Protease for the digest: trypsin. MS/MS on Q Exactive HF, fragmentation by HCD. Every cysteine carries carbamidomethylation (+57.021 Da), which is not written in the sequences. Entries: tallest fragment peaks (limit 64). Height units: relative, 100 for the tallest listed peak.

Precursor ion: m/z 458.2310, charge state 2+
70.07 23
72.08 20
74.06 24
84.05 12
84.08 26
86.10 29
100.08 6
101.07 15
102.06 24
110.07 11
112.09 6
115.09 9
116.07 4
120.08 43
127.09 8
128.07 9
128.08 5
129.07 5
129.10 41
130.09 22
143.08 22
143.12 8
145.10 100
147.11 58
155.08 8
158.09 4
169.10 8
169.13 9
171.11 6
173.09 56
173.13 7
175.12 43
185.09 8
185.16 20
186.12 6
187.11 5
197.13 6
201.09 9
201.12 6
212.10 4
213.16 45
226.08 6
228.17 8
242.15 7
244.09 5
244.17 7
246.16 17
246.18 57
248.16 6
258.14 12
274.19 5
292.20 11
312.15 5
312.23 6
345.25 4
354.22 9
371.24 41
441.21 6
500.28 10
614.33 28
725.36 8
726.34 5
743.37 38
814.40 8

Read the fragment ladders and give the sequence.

With m/z 458.2310 and charge 2+, the precursor has a neutral mass of 914.447 Da.

y ions, from the C-terminus, starting at water plus a proton (19.018):
y1 175.12: +156.10 = R
y2 274.19: +99.07 = V
y3 371.24: +97.05 = P
y4 500.28: +129.04 = E
y5 614.33: +114.05 = N
y6 743.37: +129.04 = E
y7 814.40: +71.03 = A
Mass difference, last y ion to MH+: 101.05 = T

The peptide assignment is TAENEPVR, for which the calculated mass is 914.446 Da.

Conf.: 99%
Assignments:
y1 175.12
y2 274.19
y3 371.24
y4 500.28
y5 614.33
y6 743.37
y7 814.40
b2 173.09
y1-NH3 158.09
y3-NH3 354.22
y6-H2O 725.36
y6-NH3 726.34
b2-H2O 155.08
a1 74.06
a2 145.10
immonium P 70.07
immonium V 72.08
immonium E-H2O 84.05
immonium E 102.06
immonium R-NH3 112.09